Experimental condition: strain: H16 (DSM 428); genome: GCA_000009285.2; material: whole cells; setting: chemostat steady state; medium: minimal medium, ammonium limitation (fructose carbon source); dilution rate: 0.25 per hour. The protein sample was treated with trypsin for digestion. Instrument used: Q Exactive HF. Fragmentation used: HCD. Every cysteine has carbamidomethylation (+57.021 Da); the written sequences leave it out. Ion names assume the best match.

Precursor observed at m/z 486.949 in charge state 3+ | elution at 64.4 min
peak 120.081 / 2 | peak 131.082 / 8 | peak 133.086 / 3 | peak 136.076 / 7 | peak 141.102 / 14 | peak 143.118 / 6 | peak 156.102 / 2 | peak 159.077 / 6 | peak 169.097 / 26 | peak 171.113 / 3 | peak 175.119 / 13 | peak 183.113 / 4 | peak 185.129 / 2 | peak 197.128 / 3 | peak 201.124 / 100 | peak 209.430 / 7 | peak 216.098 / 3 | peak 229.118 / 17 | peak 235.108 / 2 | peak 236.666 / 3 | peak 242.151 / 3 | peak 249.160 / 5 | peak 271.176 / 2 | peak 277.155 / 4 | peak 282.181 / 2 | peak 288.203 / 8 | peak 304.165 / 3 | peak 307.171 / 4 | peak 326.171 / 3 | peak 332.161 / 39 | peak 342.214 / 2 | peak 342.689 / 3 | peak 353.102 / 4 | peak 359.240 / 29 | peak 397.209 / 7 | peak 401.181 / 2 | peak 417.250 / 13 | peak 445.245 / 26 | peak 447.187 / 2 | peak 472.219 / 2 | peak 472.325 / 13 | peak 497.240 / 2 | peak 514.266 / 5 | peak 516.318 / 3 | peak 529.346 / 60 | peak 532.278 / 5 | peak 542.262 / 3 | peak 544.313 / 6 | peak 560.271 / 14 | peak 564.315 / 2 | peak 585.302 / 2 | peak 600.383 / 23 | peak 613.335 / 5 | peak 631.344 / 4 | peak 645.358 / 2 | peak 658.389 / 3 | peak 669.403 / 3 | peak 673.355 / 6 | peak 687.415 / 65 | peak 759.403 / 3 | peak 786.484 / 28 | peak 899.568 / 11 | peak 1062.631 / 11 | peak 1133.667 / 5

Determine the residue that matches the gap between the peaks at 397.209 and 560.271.
gap=163.062; residue=tyrosine (Y); residue mass=163.063

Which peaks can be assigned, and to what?
y1 +R (175.119) | y2 +L (288.203) | y3 +A (359.240) | y4 +L (472.325) | y4++ (236.666) | y5 +G (529.346) | y6 +A (600.383) | y7 +S (687.415) | y8 +V (786.484) | y9 +I (899.568) | y10 +Y (1062.631) | y11 +A (1133.667) | b2 +DL (229.118) | b3 +P (326.171) | b4 +A (397.209) | b5 +Y (560.271) | b6 +I (673.355) | y2-NH3 (271.176) | y3-NH3 (342.214) | y7-H2O (669.403) | b5-H2O (542.262) | a2 (201.124) | a5 (532.278) | a6 (645.358) | int SA-CO (131.082) | int PA-CO (141.102) | int GL-CO (143.118) | int SA (159.077) | int PA (169.097) | int GL (171.113) | int LA (185.129) | int SAG (216.098) | int AY (235.108) | int AGL (242.151) | int YI-CO (249.160) | int YI (277.155) | int LPA (282.181) | int PAY (332.161) | int LPAY (445.245) | int PAYIV (544.313) | int PAYIVS (631.344) | imm(Y) (136.076)

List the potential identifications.
DLPAYIVSAGLALR - almost certain

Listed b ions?
b2, b3, b4, b5 and b6.